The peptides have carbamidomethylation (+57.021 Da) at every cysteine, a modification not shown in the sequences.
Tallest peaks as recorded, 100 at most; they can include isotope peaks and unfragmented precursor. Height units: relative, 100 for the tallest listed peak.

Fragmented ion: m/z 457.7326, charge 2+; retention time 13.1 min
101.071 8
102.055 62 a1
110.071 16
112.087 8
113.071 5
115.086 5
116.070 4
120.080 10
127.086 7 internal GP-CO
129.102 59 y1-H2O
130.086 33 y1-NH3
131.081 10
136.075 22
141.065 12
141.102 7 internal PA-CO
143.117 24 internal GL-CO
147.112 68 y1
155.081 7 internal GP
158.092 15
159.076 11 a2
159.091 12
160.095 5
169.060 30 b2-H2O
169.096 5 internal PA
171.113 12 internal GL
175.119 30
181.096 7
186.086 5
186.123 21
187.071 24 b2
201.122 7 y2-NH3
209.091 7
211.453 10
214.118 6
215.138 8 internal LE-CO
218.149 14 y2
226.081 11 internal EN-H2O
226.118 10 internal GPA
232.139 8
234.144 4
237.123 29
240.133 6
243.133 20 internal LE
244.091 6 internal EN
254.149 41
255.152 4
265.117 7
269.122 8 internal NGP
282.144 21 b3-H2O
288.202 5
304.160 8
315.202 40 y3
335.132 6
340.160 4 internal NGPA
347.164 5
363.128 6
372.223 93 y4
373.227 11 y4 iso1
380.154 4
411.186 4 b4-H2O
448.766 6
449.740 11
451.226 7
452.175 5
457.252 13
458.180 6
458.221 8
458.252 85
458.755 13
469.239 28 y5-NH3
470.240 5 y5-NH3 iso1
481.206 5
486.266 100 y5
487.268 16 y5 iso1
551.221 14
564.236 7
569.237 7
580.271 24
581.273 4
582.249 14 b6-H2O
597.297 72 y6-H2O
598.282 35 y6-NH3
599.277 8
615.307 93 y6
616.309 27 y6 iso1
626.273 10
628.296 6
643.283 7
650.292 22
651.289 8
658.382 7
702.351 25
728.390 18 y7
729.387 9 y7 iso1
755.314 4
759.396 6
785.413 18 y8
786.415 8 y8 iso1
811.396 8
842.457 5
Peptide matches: {"EGLENGPAK": "99%"}
Modifications: none
Formula: C38H63N11O15
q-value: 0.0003
Source protein: Trifunctional enzyme subunit alpha, mitochondrial (LOC116304116, A0A6P8ITU5)
Precursor neutral mass: 913.451 Da

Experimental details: The sample was taken from Actinia fragacea. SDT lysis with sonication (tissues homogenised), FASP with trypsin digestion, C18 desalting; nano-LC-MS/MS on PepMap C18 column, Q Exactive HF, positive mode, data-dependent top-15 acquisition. Conditions of this sample: material: nematocysts; extract: SDT buffer protein extract, trypsin digest. Proteolysis was carried out with trypsin. Mass spectrometer used: Q Exactive HF.